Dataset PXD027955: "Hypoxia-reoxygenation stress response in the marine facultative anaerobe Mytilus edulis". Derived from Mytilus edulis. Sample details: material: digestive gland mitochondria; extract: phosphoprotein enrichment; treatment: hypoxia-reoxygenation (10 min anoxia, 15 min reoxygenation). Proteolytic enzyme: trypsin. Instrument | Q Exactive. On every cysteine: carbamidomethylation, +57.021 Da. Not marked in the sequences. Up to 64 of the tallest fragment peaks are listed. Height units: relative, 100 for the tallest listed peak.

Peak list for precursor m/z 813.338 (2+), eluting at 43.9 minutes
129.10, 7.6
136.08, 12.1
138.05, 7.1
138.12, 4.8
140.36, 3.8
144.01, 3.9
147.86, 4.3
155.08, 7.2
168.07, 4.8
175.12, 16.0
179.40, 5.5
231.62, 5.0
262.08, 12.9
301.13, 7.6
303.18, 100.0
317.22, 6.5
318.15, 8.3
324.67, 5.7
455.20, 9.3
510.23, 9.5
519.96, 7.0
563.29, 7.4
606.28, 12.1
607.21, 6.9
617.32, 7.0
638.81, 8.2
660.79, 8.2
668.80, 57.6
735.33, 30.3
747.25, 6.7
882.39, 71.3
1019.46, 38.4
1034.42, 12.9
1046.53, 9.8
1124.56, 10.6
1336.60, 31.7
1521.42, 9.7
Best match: CEPGYHFESTDQR [99%]
Modifications: only the fixed ones
Formula: C68H96N20O25S
Matched intensity: 75%
Cleavages seen: 7 of 12
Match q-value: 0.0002
From protein: Uncharacterized protein (MEDL_5060, A0A8S3Q620)
Position in protein: 87-99
Precursor neutral mass: 1624.661 Da
Annotated peaks:
303.18  y2+
882.39  y7+
668.80  y11++
1019.46  y8+
1336.60  y11+
735.33  y6+
175.12  y1+
262.08  a2+
606.28  y5+
136.08  Y immonium
510.23  y8++
455.20  internal PGYH
318.15  internal PGY
301.13  internal YH
155.08  internal PG
607.21  b5+